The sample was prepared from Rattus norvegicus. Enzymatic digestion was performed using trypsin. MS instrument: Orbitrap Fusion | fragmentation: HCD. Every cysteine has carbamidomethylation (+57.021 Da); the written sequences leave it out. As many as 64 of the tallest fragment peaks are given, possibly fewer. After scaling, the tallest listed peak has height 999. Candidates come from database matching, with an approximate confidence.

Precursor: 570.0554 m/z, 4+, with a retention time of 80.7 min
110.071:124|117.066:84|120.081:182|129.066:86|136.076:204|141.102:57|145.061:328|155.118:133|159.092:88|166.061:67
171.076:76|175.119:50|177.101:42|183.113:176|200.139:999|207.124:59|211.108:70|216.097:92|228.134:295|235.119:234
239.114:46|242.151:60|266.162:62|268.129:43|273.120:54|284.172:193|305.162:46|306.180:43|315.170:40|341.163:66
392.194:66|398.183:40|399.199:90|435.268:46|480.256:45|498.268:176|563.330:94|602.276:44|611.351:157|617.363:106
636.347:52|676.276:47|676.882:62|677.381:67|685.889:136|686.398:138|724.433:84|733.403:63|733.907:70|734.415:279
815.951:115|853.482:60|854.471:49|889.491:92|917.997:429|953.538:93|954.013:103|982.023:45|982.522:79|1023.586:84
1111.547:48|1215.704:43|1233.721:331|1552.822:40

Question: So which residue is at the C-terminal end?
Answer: K, that is, lysine.

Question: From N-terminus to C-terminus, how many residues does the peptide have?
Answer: 21 residues.

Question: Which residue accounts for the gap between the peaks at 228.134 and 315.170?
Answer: The spacing of 87.036 matches serine (S), whose residue mass is 87.032.

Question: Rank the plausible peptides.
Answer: NLSGAGFYPHPIGLELLVDHK
Reliability: very strong

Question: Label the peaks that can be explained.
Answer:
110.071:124 immonium H|117.066:84 int. SG-CO|120.081:182 immonium F|129.066:86 int. GA|136.076:204 immonium Y|141.102:57 ?|145.061:328 int. SG|155.118:133 ?|159.092:88 ?|166.061:67 ?
171.076:76 ?|175.119:50 ?|177.101:42 ?|183.113:176 ?|200.139:999 a2|207.124:59 int. PH-CO|211.108:70 b2-NH3|216.097:92 int. SGA|228.134:295 b2|235.119:234 int. PH
239.114:46 ?|242.151:60 y6 3+|266.162:62 y2-H2O|268.129:43 ?|273.120:54 int. SGAG|284.172:193 y2|305.162:46 ?|306.180:43 y5 2+|315.170:40 b3|341.163:66 ?
392.194:66 ?|398.183:40 int. YPH|399.199:90 y3|435.268:46 ?|480.256:45 y4-H2O|498.268:176 y4|563.330:94 ?|602.276:44 ?|611.351:157 y5|617.363:106 y11 2+
636.347:52 ?|676.276:47 ?|676.882:62 y12-H2O 2+|677.381:67 y12-NH3 2+|685.889:136 y12 2+|686.398:138 ?|724.433:84 y6|733.403:63 ?|733.907:70 ?|734.415:279 y13 2+
815.951:115 y14 2+|853.482:60 y7|854.471:49 ?|889.491:92 y15 2+|917.997:429 y16 2+|953.538:93 ?|954.013:103 ?|982.023:45 y18 2+|982.522:79 y18 2+ isotope|1023.586:84 y9
1111.547:48 ?|1215.704:43 y11-H2O|1233.721:331 y11|1552.822:40 ?

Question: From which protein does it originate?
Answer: Amine oxidase [copper-containing] 3 (Aoc3, O08590), residues 232 to 252 (not unique: other genes encoding it, 1).

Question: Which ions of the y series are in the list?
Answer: y2, y3, y4, y5, y6, y7, y9, y11, y12, y13, y14, y15, y16 and y18.

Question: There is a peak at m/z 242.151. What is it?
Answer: The ion observed at m/z 242.151 is y6 3+. It represents the last 6 residues (LLVDHK), charge 3+.